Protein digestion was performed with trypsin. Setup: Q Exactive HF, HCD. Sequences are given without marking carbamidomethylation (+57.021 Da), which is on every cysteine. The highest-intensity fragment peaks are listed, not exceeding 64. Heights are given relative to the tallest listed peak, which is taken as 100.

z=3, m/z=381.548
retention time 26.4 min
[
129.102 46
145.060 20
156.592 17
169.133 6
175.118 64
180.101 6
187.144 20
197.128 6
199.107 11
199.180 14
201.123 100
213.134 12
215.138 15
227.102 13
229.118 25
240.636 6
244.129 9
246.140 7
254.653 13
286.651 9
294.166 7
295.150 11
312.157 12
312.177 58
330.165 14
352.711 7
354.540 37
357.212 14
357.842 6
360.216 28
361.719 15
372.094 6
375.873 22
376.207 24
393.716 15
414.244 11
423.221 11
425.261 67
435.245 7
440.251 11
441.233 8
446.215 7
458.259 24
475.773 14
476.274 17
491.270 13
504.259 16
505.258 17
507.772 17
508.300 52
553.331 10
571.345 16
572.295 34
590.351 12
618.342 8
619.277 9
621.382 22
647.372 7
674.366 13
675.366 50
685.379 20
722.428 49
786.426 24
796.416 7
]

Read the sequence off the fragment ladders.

The precursor, m/z 381.548 with charge state 3+, has neutral mass 1141.622 Da.

Start at 19.018 (water plus a proton) and follow the y series from the C-terminus:
y1 175.118: +156.100 = R
y2 312.177: +137.059 = H
y3 425.261: +113.084 = L/I
y4 572.295: +147.034 = M(+15.99)
y5 685.379: +113.084 = L/I
y6 786.426: +101.047 = T
Spacing between the final y ion and MH+: 356.20 = a gap, not read here

b ions, from the N-terminus, starting at a proton (1.007):
b2 244.129: +243.122 = possibly D + K, or R + S
b3 357.212: +113.083 = L/I
b4 458.259: +101.047 = T
b5 571.345: +113.086 = L/I

These singly charged ions give only part of the sequence: [gap 243.122]LTLM(ox)LHR. I and L are not distinguished.

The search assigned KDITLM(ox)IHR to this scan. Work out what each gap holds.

KD weighs 243.122, for the gap of 243.122.
The whole peptide comes to 1141.628 Da, against 1141.622 measured.

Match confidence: 0.99
Labelled peaks: y2²⁺ (156.592), y1 (175.118), y3²⁺ (213.134), b2-NH3 (227.102), b2 (244.129), y4-CH4SO²⁺ (254.653), y4²⁺ (286.651), y2-H2O (294.166), y2-NH3 (295.150), internal DIT-H2O (312.157), y2 (312.177), internal DIT (330.165), b3 (357.212), parent-CH4SO³⁺ (360.216), y6-CH4SO²⁺ (361.719), parent-NH3³⁺ (375.873), parent-NH3³⁺+i (376.207), y6²⁺ (393.716), y3 (425.261), b4-H2O (440.251), b4-NH3 (441.233), b4 (458.259), y8-CH4SO²⁺ (475.773), y8²⁺ (507.772), y4-CH4SO (508.300), b5-H2O (553.331), b5 (571.345), y4 (572.295), y5-CH4SO (621.382), y5 (685.379), y6-CH4SO (722.428), y6 (786.426)